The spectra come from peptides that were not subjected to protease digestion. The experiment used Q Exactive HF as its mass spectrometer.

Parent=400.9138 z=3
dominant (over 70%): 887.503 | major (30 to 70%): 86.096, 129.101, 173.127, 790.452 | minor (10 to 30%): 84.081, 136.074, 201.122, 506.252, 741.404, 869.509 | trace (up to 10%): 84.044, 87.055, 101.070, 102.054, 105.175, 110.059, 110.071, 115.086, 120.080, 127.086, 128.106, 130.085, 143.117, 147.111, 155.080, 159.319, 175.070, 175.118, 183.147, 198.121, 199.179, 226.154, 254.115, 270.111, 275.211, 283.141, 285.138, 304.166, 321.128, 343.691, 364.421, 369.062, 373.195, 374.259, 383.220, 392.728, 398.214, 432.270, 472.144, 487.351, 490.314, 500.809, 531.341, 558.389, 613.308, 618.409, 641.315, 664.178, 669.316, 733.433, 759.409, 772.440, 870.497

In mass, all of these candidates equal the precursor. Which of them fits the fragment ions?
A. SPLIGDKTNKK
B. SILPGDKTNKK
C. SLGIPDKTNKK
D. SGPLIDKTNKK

Best fit: B
Match counts for b and y ions: 6 for A, 9 for B, 7 for C and 5 for D.

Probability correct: 99%
Interpreted peaks:
84.081 → imm K-NH3
86.096 → imm L/I
87.055 → imm N
127.086 → internal-PG-CO
129.101 → y1-H2O
130.085 → y1-NH3
147.111 → y1
155.080 → internal-PG
173.127 → a2
201.122 → b2
270.111 → internal-PGD
275.211 → y2
398.214 → b8-NH3²⁺
490.314 → y4
500.809 → y9²⁺
613.308 → internal-PGDKTN
618.409 → y5
733.433 → y6
772.440 → y7-H2O
790.452 → y7
869.509 → y8-H2O
870.497 → y8-NH3
887.503 → y8